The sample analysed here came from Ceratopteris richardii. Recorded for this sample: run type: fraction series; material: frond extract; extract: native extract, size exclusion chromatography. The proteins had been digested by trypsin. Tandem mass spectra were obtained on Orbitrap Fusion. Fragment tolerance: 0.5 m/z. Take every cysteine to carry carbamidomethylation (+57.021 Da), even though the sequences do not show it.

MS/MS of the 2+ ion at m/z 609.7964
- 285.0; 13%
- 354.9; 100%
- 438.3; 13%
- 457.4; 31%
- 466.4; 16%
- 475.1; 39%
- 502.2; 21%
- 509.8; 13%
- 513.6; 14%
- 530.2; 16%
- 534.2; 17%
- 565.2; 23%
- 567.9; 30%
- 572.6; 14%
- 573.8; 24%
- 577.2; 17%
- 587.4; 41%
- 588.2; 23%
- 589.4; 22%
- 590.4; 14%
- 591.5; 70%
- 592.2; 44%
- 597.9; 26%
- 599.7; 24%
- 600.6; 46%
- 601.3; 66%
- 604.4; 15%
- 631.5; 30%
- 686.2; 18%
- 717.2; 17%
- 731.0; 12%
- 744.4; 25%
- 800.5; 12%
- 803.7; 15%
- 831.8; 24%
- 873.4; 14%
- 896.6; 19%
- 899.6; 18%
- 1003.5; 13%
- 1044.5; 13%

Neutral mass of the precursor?
The neutral mass is 1217.578 Da, from (m/z − 1.00728) × 2.

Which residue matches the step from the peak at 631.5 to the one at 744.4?
Gap 112.9: leucine or isoleucine (L/I), residue mass 113.1.

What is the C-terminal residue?
It is arginine (R).

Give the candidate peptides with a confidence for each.
TDEELEEVVR, 0.99

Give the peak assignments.
475.1 is b(4)+, 502.2 is y(4)+, 600.6 is p-H2O++, 631.5 is y(5)+, 717.2 is b(6)+, 744.4 is y(6)+, 873.4 is y(7)+, 1044.5 is b(9)+

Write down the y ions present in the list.
y4, y5, y6 and y7.